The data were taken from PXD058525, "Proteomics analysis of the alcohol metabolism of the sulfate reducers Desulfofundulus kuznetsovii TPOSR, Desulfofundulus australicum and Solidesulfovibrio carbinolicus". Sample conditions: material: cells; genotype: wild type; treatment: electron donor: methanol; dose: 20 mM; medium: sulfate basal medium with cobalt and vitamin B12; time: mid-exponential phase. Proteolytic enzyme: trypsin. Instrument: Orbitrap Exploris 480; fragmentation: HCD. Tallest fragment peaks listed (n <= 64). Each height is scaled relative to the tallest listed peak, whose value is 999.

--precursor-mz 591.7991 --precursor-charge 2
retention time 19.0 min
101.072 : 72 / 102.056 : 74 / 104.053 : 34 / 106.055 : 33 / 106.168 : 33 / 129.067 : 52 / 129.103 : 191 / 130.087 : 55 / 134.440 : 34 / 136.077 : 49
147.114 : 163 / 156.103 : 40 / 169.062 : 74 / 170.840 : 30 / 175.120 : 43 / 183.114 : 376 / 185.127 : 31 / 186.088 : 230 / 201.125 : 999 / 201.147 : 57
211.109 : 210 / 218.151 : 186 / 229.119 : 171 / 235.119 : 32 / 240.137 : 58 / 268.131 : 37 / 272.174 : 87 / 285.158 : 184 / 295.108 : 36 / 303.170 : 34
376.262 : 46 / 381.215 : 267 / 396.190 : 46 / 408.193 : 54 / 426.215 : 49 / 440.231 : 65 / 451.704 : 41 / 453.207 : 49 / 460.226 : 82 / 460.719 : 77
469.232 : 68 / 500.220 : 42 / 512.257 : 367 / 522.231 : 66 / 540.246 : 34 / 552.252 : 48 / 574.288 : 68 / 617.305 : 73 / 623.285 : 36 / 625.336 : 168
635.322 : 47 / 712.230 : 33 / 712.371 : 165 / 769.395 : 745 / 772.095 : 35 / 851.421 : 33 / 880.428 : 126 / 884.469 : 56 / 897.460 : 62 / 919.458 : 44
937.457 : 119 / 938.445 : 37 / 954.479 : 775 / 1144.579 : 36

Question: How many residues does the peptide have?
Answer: 11 residues.

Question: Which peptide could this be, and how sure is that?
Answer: EVGQGSIMYAK 0.99

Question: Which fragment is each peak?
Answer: imm Q = 101.072 | a1 = 102.056 | imm M = 104.053 | y1-H2O = 129.103 | y1-NH3 = 130.087 | imm Y = 136.077 | y1 = 147.114 | internal GQ = 186.088 | a2 = 201.125 | b2-H2O = 211.109 | y2 = 218.151 | b2 = 229.119 | b3-H2O = 268.131 | internal VGQ = 285.158 | y3 = 381.215 | b4-H2O = 396.190 | y8-H2O²⁺ = 440.231 | b5-H2O = 453.207 | y9-NH3²⁺ = 469.232 | y4 = 512.257 | b6-H2O = 540.246 | y5 = 625.336 | y6 = 712.371 | y7 = 769.395 | y8-NH3 = 880.428 | y8 = 897.460 | y9-NH3 = 937.457 | y9 = 954.479

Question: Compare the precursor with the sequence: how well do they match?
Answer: +7.3 ppm, based on a calculated m/z of 591.7948.

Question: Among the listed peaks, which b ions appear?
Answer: b2.

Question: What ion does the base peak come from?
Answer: It is a2 at m/z 201.125: the first 2 residues (EV), charge 1+, minus CO.

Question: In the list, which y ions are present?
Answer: y1, y2, y3, y4, y5, y6, y7, y8 and y9.